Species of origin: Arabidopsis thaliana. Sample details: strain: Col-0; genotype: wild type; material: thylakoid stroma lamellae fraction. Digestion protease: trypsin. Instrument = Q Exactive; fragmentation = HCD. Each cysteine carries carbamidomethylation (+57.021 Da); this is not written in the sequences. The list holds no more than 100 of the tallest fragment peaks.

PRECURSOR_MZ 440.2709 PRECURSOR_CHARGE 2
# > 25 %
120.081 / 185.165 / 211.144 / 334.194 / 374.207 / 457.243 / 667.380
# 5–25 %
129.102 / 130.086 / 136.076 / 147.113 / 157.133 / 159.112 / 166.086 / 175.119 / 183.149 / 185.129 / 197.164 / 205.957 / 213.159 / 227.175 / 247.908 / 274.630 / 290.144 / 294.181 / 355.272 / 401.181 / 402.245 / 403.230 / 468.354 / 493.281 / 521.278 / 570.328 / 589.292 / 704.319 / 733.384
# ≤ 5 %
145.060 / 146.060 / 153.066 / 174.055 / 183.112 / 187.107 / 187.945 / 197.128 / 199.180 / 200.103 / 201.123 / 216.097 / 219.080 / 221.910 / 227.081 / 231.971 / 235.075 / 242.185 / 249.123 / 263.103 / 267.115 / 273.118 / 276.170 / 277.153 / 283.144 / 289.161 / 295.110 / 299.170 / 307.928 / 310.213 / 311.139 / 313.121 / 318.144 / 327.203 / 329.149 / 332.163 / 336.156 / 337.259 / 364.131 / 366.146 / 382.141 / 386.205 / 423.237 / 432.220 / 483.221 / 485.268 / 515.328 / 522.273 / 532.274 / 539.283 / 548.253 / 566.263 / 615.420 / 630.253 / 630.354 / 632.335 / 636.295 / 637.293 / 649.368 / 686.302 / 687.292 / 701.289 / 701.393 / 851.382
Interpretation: LVPLYFK
Match probability: 0.95
Molecular formula: C46H70N8O9
Precursor error: +0.8 ppm
Matched intensity: 63%
Measured neutral mass: 878.527 Da
Order taken from the database: L1-V2
Peak annotations: {"120.081": "immonium F", "129.102": "y1-H2O", "130.086": "y1-NH3", "136.076": "immonium Y", "147.113": "y1", "183.149": "int PL-CO", "185.165": "a2", "197.128": "int VP", "211.144": "int PL", "213.159": "b2", "276.170": "y2-H2O", "277.153": "y2-NH3", "283.144": "int YF-CO", "294.181": "y2", "310.213": "b3", "311.139": "int YF", "334.194": "y5(2+)", "374.207": "int PLY", "457.243": "y3", "521.278": "int PLYF", "570.328": "y4", "667.380": "y5"}